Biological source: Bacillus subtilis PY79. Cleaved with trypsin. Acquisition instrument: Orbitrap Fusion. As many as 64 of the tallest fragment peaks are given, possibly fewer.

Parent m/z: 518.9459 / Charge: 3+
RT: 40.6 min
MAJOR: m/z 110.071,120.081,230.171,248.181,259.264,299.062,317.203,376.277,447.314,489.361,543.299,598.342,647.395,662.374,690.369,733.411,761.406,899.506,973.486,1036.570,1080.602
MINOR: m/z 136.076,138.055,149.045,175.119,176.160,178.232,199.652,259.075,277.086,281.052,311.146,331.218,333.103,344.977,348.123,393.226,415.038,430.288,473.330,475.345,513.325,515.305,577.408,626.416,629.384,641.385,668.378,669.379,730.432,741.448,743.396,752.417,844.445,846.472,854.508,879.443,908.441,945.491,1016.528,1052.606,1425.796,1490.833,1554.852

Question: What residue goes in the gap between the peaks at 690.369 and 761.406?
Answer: Delta = 71.037; match: alanine (A) (residue mass 71.037).

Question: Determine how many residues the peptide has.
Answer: The peptide is 10 residues long.

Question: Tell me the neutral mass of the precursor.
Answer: The expression (m/z − 1.00728) × 3 evaluates to 1553.816 Da.

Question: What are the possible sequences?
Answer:
1. (tmt)-SPEFAM(ox)EAAK(tmt), probability 99%

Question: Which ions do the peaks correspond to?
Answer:
m/z 376.277: y_1 +K(tmt)
m/z 447.314: y_2 +A
m/z 647.395: y_4 +EA
m/z 317.203: b_1 +(tmt)-S
m/z 543.299: b_3 +PE
m/z 690.369: b_4 +F
m/z 761.406: b_5 +A
m/z 908.441: b_6 +M(ox)
m/z 430.288: y_2-NH3
m/z 629.384: y_4-H2O
m/z 730.432: y_5-CH4SO
m/z 743.396: b_5-H2O
m/z 844.445: b_6-CH4SO
m/z 973.486: b_7-CH4SO
m/z 515.305: a_3
m/z 662.374: a_4
m/z 733.411: a_5
m/z 259.075: int. M(ox)E-H2O
m/z 277.086: int. M(ox)E
m/z 348.123: int. AM(ox)E
m/z 120.081: imm(F)
m/z 230.171: intact tag

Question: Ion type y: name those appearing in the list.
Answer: y1, y2 and y4.